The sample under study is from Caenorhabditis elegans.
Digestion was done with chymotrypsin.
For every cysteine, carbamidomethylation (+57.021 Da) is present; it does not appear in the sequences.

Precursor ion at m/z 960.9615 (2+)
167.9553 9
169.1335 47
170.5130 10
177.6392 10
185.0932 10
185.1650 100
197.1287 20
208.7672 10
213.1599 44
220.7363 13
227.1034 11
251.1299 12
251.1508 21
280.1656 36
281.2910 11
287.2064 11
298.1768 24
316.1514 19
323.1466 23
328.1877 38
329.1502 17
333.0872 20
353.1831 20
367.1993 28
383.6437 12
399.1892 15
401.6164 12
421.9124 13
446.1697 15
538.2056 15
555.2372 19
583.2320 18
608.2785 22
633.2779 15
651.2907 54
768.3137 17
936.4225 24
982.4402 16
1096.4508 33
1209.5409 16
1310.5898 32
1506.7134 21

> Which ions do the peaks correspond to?
m/z 185.17: a2+
m/z 651.29: y5+
m/z 169.13: internal-PV-CO
m/z 213.16: b2+
m/z 328.19: b3+
m/z 280.17: internal-PVT-H2O
m/z 1096.45: y9+
m/z 1310.59: y11+
m/z 936.42: y8+
m/z 298.18: internal-PVT
m/z 323.15: internal-HGQ
m/z 1506.71: y13+
m/z 251.15: internal-IH
m/z 333.09: internal-CGD
m/z 197.13: internal-PV
m/z 316.15: internal-IDS
m/z 329.15: y2+
m/z 1209.54: y10+
m/z 446.17: internal-ICGD
m/z 399.19: internal-DSPV
m/z 185.09: internal-SP

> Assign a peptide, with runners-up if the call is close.
VIDSPVTICGDIHGQFY, firm